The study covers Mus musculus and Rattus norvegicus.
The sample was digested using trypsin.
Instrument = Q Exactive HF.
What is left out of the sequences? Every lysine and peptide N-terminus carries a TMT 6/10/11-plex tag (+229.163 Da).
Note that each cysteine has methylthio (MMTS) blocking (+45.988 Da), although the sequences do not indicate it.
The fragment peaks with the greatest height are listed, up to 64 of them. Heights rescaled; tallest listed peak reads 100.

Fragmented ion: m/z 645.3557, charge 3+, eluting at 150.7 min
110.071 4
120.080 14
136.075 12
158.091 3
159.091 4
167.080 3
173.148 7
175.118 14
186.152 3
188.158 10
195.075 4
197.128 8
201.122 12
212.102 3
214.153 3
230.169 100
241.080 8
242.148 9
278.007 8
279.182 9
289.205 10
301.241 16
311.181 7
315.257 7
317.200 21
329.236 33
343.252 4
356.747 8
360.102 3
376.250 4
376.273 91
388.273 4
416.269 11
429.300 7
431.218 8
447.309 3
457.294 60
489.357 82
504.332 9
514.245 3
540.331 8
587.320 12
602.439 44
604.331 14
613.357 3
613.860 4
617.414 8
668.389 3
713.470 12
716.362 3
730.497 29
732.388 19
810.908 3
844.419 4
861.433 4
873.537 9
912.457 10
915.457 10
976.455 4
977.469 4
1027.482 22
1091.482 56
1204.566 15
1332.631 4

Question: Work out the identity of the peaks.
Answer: {"376.273": "y1 +K", "489.357": "y2 +L", "602.439": "y3 +L", "730.497": "y4 +Q", "329.236": "b1 +V", "457.294": "b2 +Q", "604.331": "b3 +M(ox)", "732.388": "b4 +Q", "861.433": "b5 +E", "976.455": "b6 +D", "1091.482": "b7 +D", "1204.566": "b8 +I", "1332.631": "b9 +Q", "713.470": "y4-NH3", "540.331": "b3-CH4SO", "668.389": "b4-CH4SO", "912.457": "b6-CH4SO", "1027.482": "b7-CH4SO", "301.241": "a1", "429.300": "a2", "214.153": "internal-IQ-CO", "242.148": "internal-IQ", "360.102": "internal-EDD", "230.169": "cleaved tag"}

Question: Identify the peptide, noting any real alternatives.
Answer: VQM(ox)QEDDIQLLK
Match probability: 0.99